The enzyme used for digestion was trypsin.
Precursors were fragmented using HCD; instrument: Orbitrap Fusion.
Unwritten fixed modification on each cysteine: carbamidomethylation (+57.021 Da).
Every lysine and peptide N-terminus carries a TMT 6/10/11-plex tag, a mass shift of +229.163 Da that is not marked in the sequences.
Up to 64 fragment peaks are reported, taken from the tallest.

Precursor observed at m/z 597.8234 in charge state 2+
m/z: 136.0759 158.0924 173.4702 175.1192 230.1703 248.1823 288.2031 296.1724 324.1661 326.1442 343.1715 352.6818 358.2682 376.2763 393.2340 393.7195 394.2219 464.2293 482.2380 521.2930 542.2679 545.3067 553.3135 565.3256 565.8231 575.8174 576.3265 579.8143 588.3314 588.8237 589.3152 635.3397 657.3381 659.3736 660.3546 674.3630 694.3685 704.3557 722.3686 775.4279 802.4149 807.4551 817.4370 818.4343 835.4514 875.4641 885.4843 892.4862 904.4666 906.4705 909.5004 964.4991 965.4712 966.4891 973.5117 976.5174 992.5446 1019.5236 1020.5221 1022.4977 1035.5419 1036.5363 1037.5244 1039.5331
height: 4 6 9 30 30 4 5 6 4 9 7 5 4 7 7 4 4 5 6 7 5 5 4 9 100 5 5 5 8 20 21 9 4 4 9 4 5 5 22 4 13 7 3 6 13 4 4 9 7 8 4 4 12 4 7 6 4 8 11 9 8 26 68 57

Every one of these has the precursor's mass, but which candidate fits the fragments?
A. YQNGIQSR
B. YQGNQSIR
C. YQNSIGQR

C, YQNSIGQR. For the b and y ions, the match counts are 7 for A, 7 for B and 10 for C.

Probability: 0.99
Fragment annotation: y1 at 175.1192, y6 at 674.3630, y7 at 802.4149, b1 at 393.2340, b2 at 521.2930, b3 at 635.3397, b4 at 722.3686, b5 at 835.4514, b6 at 892.4862, b7 at 1020.5221, y1-NH3 at 158.0924, y3-NH3 at 343.1715, y6-NH3 at 657.3381, b4-H2O at 704.3557, b5-H2O at 817.4370, b5-NH3 at 818.4343, a4 at 694.3685, a5 at 807.4551, a7 at 992.5446, p-H2O²⁺ at 588.8237, p-NH3²⁺ at 589.3152, imm(Y) at 136.0759, tag ion at 230.1703